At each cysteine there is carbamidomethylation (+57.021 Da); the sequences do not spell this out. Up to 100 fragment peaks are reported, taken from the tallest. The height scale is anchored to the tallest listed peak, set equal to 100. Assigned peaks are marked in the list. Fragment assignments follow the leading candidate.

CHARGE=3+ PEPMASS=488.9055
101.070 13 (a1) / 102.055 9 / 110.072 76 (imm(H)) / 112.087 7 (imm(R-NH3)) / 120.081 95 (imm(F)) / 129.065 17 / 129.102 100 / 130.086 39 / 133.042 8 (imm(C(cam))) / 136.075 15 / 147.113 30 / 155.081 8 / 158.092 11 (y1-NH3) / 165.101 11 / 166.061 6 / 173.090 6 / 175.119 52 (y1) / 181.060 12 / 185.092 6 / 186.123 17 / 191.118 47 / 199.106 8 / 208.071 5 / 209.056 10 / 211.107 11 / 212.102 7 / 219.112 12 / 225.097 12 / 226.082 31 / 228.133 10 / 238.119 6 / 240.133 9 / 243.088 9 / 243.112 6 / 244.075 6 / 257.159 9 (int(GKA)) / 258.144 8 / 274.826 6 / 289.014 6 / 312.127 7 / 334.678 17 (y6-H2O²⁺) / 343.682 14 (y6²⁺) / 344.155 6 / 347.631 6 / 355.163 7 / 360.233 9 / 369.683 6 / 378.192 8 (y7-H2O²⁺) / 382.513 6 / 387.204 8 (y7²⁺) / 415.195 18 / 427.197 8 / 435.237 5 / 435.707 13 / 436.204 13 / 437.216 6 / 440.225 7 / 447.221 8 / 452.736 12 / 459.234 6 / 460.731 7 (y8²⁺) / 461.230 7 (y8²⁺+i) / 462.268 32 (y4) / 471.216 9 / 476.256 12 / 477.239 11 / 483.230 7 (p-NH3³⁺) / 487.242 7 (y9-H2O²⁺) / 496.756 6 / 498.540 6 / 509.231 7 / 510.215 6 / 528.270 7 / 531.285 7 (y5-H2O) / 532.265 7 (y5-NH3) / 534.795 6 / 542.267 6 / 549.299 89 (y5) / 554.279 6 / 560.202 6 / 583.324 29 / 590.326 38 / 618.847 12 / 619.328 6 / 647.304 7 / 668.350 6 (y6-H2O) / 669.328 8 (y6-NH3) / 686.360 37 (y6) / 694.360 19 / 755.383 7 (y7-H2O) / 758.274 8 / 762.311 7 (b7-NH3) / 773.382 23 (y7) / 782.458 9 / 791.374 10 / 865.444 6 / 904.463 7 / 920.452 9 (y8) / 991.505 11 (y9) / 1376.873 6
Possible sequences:
#1 QCGKAFSHSSSLR - 99%
Modified residues: only the fixed ones
Chemical formula: C60H97N21O20S
Precursor error: +0.5 ppm
Share of listed intensity explained: 41%
Bond coverage: 7 of 12
Observed mass: 1463.695 Da
Residues whose order the peaks leave open: Q1-K4, S10-L12

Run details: The sample: run type: standard. Peptides were fragmented with HCD. These are synthetic peptides, not a digest.